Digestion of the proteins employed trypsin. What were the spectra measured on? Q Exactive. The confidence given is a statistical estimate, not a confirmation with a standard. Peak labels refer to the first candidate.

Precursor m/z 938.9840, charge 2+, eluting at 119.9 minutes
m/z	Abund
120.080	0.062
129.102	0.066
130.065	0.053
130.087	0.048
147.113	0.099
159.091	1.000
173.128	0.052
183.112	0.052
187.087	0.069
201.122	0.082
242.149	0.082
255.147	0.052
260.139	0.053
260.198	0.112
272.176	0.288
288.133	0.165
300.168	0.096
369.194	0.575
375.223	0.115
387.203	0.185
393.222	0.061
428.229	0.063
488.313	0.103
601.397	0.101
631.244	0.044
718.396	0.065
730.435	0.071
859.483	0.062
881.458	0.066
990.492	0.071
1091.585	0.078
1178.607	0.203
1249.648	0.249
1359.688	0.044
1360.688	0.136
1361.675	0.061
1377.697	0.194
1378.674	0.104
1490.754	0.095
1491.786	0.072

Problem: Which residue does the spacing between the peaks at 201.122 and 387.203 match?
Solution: The observed gap, 186.081, agrees with the residue mass of tryptophan (W), 186.079.

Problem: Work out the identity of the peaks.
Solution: 129.102 is y1-H2O, 130.087 is y1-NH3, 147.113 is y1, 159.091 is immonium W, 173.128 is a2, 183.112 is b2-H2O, 201.122 is b2, 242.149 is int. IQ, 260.139 is int. TW-CO, 260.198 is y2, 288.133 is int. TW, 369.194 is b3-H2O, 375.223 is y3, 387.203 is b3, 428.229 is int. WIQ, 488.313 is y4, 601.397 is y5, 730.435 is y6, 859.483 is y7, 1091.585 is y9, 1178.607 is y10, 1249.648 is y11, 1359.688 is y12-H2O, 1360.688 is y12-NH3, 1377.697 is y12, 1490.754 is y13

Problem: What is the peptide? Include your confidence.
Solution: VTWIQASTMEELLDLK
Match confidence: 99%

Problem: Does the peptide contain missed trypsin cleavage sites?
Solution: Missed sites: 0.

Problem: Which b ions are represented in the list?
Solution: b2 and b3.

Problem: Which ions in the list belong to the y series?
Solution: y1, y2, y3, y4, y5, y6, y7, y9, y10, y11, y12 and y13.

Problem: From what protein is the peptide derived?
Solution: Xanthine dehydrogenase/oxidase (Xdh, P22985), residues 233 to 248.